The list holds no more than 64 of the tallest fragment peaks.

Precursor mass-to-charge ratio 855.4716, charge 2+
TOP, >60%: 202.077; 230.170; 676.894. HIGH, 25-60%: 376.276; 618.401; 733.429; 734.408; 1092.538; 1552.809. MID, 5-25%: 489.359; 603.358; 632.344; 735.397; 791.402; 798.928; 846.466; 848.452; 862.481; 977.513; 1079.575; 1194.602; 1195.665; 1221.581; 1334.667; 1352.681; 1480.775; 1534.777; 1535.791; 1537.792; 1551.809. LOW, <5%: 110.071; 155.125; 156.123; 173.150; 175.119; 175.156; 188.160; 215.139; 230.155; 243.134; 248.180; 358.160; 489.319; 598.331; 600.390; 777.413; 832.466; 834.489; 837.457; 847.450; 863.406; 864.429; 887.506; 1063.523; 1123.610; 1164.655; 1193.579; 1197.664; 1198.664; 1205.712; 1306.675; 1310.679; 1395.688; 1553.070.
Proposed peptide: LEDFK(tmt)DDELK(tmt)
Match confidence: 0.99
Modifications: a TMT 6/10/11-plex tag on K5 and a TMT 6/10/11-plex tag on K10 | Error: -0.2 ppm | Bonds covered: 9 of 9 | Source protein: Uncharacterized protein (EU348_18085, A0A411DRI6) | Neutral mass: 1708.929 Da | Residues whose order the peaks leave open: none
Fragment ions: 215.139 = a2, 230.170 = intact tag, 243.134 = b2, 358.160 = b3, 376.276 = y1, 489.359 = y2, 600.390 = y3-H2O, 603.358 = y6++, 618.401 = y3, 676.894 = y7++, 733.429 = y4, 734.408 = y8++, 798.928 = y9++, 834.489 = a5, 846.466 = parent-H2O++, 848.452 = y5, 862.481 = b5, 977.513 = b6, 1092.538 = b7, 1205.712 = y6, 1221.581 = b8, 1306.675 = a9, 1334.667 = b9

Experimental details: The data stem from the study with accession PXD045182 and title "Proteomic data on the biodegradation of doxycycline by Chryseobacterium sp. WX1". Taxonomy: Chryseobacterium sp. P567. Digestion was done with trypsin. The fragmentation method was HCD, and the measurements were made on Orbitrap Exploris 480.